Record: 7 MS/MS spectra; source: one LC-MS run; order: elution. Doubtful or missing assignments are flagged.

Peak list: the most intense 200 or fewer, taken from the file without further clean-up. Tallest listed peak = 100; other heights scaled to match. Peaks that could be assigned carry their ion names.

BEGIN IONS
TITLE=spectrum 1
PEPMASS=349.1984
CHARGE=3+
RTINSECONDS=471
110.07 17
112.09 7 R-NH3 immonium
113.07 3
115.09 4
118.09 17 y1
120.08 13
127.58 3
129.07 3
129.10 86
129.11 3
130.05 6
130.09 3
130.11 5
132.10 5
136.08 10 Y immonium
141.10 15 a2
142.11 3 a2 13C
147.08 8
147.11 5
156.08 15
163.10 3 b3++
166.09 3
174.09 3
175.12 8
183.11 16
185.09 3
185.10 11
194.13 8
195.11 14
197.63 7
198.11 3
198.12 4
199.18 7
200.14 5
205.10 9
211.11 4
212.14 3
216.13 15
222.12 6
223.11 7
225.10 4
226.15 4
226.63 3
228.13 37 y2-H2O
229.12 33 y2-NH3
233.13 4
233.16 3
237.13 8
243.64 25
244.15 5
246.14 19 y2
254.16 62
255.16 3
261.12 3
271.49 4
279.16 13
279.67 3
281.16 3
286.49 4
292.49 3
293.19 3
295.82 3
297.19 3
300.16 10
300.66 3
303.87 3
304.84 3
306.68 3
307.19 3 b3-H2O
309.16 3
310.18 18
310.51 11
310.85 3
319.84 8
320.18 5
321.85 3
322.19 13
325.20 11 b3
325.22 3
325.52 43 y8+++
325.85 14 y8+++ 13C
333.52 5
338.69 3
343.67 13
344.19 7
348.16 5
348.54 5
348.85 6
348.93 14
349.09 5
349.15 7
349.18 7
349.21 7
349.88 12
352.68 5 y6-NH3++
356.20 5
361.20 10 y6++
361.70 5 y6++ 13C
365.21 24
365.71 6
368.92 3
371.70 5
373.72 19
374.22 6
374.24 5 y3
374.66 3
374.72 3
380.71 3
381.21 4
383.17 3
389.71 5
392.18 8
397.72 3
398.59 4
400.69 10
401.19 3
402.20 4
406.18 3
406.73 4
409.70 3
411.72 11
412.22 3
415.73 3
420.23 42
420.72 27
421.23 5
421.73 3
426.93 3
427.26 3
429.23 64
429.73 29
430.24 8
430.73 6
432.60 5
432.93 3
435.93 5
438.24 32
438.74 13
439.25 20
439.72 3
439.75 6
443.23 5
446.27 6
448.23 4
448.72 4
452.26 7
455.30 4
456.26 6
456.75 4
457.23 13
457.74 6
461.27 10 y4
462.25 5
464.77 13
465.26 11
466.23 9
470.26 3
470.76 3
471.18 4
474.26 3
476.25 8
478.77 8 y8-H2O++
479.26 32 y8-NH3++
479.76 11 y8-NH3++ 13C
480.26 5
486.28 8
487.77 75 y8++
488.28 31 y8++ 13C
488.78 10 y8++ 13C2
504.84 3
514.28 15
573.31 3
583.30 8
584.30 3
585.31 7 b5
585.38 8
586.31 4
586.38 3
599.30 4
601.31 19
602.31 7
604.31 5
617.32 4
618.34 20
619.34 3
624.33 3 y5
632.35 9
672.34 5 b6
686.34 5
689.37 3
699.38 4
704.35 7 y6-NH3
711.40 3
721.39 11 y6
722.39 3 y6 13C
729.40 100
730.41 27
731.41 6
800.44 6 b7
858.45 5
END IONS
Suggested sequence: APRPYSKQV, 0.99
Backbone bonds with an ion: 7 of 8

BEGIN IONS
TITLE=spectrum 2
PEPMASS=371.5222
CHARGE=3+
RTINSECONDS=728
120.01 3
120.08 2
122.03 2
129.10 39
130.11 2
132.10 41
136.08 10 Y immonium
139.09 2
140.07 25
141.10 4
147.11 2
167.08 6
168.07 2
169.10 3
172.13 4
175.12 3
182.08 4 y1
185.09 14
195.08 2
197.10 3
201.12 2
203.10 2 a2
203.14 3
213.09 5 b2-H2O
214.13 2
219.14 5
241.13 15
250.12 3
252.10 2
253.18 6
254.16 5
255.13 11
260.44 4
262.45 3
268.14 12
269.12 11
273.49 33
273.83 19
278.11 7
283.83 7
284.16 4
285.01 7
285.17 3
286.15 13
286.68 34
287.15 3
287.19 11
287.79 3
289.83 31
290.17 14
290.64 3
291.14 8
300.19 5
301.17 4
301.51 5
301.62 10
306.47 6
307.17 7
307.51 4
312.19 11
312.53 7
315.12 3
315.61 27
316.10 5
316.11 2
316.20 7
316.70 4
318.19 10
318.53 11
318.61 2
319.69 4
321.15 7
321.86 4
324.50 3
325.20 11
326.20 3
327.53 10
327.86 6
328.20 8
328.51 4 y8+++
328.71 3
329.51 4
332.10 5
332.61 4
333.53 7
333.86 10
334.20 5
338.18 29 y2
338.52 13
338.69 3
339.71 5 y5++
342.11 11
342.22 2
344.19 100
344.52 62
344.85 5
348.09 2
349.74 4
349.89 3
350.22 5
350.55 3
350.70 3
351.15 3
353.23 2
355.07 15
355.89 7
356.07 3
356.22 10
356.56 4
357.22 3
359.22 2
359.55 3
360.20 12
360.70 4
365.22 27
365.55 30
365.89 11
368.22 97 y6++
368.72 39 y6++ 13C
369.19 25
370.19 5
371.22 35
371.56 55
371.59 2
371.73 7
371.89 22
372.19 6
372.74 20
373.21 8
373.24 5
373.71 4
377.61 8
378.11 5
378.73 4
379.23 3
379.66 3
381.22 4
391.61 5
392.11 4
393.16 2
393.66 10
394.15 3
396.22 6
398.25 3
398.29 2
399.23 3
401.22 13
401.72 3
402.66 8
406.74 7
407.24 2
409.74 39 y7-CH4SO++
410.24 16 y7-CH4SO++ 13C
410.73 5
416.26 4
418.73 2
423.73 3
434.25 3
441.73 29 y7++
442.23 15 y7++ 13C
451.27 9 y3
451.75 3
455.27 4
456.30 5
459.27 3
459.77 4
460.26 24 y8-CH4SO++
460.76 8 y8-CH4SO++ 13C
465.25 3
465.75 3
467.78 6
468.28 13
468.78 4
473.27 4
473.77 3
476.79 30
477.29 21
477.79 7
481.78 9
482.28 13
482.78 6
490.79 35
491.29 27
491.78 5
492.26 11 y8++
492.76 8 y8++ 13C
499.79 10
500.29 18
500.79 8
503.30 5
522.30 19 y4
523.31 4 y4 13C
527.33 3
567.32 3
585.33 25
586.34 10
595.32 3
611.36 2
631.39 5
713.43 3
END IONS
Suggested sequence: ETM(ox)GRALRY, 0.99
Backbone bonds with an ion: 8 of 8

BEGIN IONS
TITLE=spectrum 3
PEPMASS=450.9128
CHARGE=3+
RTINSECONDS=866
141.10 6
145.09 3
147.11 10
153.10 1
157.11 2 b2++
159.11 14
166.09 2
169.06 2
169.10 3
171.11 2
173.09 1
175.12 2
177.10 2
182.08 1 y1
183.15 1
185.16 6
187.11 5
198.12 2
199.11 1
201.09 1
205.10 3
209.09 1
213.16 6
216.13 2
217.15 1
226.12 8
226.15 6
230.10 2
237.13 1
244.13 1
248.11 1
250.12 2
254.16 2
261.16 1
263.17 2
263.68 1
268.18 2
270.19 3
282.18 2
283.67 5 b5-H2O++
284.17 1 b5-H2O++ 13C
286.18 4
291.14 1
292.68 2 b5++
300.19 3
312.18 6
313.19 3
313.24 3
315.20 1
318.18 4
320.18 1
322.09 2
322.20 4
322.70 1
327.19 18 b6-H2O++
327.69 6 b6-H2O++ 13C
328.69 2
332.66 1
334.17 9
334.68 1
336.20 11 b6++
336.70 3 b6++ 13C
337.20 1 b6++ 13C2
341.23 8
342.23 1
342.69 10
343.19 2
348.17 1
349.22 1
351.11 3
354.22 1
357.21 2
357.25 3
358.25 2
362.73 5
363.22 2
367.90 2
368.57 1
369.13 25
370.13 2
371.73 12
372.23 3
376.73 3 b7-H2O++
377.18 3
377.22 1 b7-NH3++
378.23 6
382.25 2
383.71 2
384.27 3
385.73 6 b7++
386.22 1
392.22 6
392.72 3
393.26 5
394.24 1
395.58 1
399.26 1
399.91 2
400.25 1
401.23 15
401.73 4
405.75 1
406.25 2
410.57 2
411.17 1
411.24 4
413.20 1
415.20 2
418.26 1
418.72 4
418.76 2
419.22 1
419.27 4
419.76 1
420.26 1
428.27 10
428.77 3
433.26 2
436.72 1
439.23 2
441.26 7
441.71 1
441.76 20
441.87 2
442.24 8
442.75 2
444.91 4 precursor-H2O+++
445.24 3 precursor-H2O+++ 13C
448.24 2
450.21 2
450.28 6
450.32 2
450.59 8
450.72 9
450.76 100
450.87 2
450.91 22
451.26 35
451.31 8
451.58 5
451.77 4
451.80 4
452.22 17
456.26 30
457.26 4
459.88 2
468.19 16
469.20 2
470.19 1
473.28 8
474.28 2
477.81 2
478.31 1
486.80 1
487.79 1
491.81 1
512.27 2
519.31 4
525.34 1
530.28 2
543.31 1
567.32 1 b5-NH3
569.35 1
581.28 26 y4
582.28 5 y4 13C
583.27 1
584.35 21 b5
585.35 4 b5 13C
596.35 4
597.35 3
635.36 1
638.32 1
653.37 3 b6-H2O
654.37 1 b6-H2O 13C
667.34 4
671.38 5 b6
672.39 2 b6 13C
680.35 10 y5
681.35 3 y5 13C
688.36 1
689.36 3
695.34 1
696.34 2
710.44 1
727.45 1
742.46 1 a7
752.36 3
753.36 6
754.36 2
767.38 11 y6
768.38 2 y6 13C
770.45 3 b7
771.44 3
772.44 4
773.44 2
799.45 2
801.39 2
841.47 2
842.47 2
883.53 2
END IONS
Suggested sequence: RRASLSVQDRY, 0.65

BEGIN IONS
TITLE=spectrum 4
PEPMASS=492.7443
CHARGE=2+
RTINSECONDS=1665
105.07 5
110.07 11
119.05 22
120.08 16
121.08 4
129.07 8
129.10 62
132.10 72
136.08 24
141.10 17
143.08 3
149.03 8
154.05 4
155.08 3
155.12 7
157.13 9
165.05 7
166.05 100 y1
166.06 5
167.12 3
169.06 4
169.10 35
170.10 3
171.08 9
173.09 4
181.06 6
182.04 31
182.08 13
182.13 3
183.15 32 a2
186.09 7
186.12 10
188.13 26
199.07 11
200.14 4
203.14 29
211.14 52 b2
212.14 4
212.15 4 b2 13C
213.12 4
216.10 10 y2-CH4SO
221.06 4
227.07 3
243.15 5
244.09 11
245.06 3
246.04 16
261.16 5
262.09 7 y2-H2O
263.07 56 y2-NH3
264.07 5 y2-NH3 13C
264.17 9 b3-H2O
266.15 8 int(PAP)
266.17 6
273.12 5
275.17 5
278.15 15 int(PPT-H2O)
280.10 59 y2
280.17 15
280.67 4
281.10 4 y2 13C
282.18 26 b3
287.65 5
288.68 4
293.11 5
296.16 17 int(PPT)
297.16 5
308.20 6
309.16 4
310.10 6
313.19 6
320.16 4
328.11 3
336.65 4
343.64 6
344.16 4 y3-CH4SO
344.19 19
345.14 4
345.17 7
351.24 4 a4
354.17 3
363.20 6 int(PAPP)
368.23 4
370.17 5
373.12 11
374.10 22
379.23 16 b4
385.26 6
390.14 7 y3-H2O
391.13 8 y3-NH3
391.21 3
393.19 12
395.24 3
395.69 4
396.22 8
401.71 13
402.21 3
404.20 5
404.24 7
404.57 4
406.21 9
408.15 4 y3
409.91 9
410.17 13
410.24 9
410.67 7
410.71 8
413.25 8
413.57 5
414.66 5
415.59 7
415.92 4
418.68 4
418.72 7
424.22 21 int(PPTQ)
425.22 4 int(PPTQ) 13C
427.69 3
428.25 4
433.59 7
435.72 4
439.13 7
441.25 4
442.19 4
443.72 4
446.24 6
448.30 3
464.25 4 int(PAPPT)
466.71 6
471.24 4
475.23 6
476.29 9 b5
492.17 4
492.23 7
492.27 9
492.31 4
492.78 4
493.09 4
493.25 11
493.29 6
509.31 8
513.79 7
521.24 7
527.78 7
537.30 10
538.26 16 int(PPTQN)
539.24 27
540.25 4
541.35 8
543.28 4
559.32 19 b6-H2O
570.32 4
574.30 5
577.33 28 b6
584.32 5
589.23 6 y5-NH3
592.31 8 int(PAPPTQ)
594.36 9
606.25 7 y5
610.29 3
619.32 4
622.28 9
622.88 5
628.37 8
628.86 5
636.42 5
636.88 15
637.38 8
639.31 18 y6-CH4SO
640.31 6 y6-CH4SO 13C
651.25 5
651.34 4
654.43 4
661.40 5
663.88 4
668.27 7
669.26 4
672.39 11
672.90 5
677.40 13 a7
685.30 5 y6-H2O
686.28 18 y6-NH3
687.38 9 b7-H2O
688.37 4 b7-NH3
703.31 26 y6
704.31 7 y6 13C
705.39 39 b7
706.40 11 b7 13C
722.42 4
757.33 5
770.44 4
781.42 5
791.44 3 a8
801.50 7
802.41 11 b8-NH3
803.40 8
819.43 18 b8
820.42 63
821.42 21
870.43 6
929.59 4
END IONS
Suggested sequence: LPAPPTQNM(ox), 0.98
Backbone bonds with an ion: 7 of 8

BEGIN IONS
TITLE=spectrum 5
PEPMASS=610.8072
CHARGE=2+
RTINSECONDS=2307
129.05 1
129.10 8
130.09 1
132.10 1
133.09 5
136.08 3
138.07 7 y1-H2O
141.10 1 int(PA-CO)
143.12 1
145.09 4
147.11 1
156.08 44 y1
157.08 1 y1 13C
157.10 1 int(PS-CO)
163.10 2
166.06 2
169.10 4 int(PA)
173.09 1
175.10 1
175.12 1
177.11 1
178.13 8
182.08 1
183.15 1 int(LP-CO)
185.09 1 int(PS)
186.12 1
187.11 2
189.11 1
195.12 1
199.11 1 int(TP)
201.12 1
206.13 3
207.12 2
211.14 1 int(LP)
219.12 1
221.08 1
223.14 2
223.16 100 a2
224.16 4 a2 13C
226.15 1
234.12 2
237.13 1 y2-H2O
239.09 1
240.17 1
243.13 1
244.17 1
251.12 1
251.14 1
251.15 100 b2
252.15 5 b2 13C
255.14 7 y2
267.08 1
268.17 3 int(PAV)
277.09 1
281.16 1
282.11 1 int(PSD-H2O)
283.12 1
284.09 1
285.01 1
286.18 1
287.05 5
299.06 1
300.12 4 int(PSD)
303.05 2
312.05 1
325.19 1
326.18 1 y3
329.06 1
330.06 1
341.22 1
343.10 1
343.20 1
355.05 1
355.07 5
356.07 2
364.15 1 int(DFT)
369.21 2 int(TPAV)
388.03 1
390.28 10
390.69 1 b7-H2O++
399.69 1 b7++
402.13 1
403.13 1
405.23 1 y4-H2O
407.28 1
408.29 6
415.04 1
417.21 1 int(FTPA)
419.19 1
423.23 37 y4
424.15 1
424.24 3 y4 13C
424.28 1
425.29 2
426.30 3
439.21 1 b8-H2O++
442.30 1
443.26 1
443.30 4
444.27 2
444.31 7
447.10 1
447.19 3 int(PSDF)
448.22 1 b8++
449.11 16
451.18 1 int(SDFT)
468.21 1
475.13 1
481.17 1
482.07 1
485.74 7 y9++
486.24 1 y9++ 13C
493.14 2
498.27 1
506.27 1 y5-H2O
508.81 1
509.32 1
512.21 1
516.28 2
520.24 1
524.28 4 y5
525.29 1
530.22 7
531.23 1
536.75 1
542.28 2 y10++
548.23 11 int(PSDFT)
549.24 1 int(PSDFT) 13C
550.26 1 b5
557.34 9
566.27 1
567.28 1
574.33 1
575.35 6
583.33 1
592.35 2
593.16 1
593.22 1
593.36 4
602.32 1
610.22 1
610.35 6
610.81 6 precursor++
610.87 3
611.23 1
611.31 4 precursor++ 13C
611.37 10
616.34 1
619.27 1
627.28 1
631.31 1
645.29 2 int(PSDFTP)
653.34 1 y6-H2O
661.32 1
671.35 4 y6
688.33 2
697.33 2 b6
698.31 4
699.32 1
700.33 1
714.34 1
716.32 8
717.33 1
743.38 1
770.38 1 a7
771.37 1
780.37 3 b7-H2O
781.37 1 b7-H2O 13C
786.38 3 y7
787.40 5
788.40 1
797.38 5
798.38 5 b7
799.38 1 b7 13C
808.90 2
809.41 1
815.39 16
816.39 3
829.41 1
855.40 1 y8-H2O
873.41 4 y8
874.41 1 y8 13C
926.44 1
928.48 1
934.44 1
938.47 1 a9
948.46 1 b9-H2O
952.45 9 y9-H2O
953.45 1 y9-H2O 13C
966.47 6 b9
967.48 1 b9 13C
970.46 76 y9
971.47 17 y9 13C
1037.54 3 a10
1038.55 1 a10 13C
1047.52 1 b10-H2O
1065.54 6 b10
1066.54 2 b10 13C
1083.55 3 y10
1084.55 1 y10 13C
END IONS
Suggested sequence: HLPSDFTPAVH, 0.99
Backbone bonds with an ion: 10 of 10

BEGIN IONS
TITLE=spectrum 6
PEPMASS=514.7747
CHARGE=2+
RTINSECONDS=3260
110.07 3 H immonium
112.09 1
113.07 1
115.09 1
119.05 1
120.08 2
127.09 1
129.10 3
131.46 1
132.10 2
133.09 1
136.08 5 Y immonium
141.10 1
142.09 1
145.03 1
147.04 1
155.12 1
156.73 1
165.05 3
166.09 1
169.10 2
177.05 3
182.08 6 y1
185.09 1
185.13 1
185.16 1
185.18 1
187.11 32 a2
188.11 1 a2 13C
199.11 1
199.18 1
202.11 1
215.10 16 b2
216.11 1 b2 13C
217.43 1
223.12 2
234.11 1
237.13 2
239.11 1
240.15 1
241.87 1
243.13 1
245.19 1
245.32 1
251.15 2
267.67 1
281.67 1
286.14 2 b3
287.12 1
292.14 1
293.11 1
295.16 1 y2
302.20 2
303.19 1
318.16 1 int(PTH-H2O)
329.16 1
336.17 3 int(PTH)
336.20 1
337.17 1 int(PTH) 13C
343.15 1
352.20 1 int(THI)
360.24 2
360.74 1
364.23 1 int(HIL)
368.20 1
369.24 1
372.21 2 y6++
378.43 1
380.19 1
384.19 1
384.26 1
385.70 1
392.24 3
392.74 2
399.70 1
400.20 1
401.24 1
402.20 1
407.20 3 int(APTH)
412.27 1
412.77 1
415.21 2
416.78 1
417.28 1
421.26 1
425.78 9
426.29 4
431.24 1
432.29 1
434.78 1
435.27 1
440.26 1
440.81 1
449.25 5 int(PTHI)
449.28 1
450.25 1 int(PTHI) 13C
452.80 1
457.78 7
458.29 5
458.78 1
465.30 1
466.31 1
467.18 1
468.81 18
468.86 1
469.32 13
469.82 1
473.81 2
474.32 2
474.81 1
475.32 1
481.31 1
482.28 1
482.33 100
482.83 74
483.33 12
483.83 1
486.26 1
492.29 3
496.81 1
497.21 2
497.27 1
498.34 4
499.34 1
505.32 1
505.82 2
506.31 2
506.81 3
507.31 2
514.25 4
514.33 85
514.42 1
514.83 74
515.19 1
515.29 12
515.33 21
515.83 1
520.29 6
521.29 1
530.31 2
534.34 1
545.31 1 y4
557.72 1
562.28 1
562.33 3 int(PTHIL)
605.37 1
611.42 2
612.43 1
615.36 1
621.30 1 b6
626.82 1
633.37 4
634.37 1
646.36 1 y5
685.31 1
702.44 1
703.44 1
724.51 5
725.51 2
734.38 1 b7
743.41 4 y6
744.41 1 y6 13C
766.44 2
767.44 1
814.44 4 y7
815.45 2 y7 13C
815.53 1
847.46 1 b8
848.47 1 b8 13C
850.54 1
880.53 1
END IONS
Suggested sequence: DVAPTHILY, 0.99
Backbone bonds with an ion: 7 of 8

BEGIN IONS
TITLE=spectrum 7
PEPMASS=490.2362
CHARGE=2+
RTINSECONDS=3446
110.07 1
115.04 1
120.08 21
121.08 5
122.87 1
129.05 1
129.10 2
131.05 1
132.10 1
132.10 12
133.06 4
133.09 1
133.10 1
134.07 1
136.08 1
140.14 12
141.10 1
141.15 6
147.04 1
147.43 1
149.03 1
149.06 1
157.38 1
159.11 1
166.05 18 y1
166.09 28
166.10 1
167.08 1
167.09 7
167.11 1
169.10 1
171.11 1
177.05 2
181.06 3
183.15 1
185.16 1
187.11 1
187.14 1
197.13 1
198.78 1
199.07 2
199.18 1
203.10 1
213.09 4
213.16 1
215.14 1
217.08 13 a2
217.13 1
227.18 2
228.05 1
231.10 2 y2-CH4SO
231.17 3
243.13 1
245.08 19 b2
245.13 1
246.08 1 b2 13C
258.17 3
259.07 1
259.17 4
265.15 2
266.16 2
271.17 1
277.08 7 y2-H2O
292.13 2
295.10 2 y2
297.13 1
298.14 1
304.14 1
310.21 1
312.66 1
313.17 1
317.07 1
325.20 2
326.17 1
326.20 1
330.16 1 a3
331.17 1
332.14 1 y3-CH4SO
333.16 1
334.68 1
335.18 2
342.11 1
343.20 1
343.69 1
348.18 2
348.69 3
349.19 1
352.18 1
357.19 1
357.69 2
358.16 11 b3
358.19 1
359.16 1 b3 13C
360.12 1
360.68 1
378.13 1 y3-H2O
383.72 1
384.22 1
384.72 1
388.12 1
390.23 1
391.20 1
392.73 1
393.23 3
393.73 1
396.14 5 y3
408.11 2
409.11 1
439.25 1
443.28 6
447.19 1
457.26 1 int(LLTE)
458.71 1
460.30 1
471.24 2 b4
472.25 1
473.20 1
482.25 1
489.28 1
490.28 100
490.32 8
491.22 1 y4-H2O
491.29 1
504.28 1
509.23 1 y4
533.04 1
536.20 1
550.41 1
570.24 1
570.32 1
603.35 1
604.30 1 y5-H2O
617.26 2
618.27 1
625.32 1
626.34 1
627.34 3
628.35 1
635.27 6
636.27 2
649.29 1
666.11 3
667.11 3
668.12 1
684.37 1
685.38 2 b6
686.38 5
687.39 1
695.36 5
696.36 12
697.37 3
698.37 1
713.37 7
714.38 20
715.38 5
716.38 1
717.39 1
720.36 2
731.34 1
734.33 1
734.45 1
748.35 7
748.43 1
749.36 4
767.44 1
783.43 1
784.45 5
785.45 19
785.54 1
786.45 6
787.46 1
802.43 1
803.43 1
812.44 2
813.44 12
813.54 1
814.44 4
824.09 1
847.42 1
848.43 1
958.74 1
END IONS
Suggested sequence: DELLLTEM(ox), 0.99
Backbone bonds with an ion: 6 of 7

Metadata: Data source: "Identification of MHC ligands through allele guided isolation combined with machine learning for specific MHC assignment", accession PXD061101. This one is from Homo sapiens. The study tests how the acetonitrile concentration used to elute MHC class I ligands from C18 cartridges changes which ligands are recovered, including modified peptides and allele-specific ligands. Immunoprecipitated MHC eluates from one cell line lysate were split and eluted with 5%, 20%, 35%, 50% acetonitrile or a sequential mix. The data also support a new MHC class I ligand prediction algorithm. Sample conditions: strain: LP-1; material: cell line MHC class I immunopeptides; extract: 35% acetonitrile C18 elution. The workflow contained no protease digestion step. Recorded with HCD fragmentation (instrument: Q Exactive).